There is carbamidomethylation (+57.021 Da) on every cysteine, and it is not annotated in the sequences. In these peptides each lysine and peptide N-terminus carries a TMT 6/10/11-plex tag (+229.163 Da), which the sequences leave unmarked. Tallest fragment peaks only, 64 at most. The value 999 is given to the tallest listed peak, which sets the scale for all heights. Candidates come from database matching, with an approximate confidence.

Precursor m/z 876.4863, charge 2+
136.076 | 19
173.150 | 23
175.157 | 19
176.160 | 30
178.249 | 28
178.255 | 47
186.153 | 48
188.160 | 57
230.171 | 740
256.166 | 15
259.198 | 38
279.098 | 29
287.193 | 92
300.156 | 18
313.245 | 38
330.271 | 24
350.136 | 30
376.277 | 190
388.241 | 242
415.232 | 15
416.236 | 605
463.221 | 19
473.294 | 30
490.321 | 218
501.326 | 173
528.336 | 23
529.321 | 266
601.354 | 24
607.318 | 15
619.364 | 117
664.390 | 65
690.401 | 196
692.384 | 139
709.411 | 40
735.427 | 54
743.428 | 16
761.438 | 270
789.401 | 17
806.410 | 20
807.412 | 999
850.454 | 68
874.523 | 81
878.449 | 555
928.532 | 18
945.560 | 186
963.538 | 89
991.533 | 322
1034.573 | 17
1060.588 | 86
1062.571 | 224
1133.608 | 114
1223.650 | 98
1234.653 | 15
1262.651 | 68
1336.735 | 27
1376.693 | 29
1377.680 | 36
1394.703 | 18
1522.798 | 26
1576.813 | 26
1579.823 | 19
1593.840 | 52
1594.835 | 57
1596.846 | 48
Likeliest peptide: GEIYDAIAAENK
How sure: 99%
Mods: only the fixed ones; Molecular formula: C72[13C]8H128N16[15N]2O25; Calculated mass: 1750.9507 Da; Mass error: +4.2 ppm; Explained intensity: 90%; Organism: Desulfitobacterium hafniense
Peaks accounted for:
  376.277 y1 +K
  490.321 y2 +N
  619.364 y3 +E
  690.401 y4 +A
  761.438 y5 +A
  874.523 y6 +I
  945.560 y7 +A
  1060.588 y8 +D
  1223.650 y9 +Y
  1336.735 y10 +I
  287.193 b1 +G
  416.236 b2 +E
  529.321 b3 +I
  692.384 b4 +Y
  807.412 b5 +D
  878.449 b6 +A
  991.533 b7 +I
  1062.571 b8 +A
  1133.608 b9 +A
  1262.651 b10 +E
  1376.693 b11 +N
  473.294 y2-NH3
  601.354 y3-H2O
  743.428 y5-H2O
  928.532 y7-NH3
  789.401 b5-H2O
  259.198 a1
  388.241 a2
  501.326 a3
  664.390 a4
  850.454 a6
  963.538 a7
  1034.573 a8
  1234.653 a10
  256.166 internal AIA
  279.098 internal YD
  300.156 internal DAI
  350.136 internal YDA
  463.221 internal IYDA
  136.076 immonium Y
  230.171 tag ion

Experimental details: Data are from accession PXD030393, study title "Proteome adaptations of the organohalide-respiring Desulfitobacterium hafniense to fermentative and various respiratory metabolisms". Origin (species): Desulfitobacterium hafniense DCB-2. Conditions of this sample: strain: DCB-2; material: cells; extract: OFF-Gel peptide fraction; fraction: 01. The proteins were cleaved with trypsin. The peptide ions were fragmented by HCD; the mass spectrometer was Orbitrap Fusion Lumos.